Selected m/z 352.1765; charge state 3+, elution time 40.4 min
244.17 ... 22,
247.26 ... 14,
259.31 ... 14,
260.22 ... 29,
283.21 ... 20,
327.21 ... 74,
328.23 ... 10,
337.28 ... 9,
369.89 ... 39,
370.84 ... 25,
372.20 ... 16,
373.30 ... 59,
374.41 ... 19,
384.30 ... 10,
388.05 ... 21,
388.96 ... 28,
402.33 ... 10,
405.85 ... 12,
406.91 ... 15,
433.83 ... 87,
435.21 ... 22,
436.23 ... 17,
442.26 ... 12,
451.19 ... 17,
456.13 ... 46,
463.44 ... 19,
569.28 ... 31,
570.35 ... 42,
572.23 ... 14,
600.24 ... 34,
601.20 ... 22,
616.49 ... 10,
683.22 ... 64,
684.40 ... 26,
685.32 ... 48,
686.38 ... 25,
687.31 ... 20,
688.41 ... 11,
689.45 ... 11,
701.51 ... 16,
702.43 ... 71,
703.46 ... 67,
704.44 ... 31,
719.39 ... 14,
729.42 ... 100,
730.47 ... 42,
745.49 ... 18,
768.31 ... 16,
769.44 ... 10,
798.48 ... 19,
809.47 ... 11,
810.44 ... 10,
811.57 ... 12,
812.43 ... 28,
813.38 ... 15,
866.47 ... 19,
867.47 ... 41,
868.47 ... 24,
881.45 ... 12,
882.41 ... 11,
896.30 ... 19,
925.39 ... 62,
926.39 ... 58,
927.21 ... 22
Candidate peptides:
1. GDHELNEIK (almost certain)
Calculated mass: 1053.5091 Da
Backbone bonds with an ion: 7 of 8
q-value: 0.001
Neutral mass: 1053.508 Da
Interpreted peaks: 729.42: z6, 433.83: z7++, 327.21: c3, 683.22: c6, 925.39: c8, 373.30: z3, 456.13: c4, 600.24: z5, 569.28: c5, 812.43: c7, 244.17: z2 or z4++, 463.44: c8++, 866.47: z7, 406.91: c7++

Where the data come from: Protein digestion was performed with trypsin. Fragmentation was carried out by ETD, with LTQ Orbitrap Velos as the instrument. The fragment scans are low resolution (about ±0.5 m/z).